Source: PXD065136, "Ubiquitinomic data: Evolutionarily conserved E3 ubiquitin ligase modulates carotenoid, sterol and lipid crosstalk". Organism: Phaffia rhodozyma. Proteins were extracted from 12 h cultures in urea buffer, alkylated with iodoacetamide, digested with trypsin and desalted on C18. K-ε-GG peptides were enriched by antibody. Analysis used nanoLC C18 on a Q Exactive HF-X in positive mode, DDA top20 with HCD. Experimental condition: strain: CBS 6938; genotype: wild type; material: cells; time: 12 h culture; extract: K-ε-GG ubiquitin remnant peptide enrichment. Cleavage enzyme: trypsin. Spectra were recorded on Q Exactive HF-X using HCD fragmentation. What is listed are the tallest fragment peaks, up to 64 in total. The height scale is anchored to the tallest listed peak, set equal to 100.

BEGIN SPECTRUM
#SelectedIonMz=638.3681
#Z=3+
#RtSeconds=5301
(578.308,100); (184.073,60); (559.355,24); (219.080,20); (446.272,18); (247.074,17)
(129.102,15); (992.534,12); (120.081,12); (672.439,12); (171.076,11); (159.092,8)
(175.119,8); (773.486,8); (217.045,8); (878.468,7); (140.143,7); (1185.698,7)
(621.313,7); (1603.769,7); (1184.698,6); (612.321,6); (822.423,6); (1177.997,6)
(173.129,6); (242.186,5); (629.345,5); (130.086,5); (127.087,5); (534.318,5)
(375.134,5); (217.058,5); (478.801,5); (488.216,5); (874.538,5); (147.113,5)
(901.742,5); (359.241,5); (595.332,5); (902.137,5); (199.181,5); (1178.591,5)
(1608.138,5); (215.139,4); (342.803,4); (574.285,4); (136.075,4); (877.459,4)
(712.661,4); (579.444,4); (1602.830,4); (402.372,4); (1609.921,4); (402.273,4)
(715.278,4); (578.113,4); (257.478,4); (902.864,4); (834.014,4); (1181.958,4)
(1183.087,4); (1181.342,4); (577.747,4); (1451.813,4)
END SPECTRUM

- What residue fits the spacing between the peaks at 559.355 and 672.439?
  Here the gap is 113.084, a match for leucine or isoleucine (L/I) with its residue mass of 113.084.

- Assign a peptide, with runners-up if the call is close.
  DMAGLLKPAAATTLISAIR
P(correct): 99%
Other possibilities: none

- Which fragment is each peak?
  y5 559.355; a2 219.080; y4 446.272; b2 247.074; y6 672.439; y1 175.119; y7 773.486; y12 M+1 1185.698; y12 1184.698; b13-H2O^2 612.321; b4 375.134; b5 488.216; y8 874.538; y3 359.241; y17^2 834.014

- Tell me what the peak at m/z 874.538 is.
  The peak at m/z 874.538 is the ion y8, which here means the last 8 residues (TTLISAIR), charge 1+.

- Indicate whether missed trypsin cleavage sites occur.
  It has none.

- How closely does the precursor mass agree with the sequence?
  The calculated m/z comes out at 638.3678, for an error of +0.5 ppm.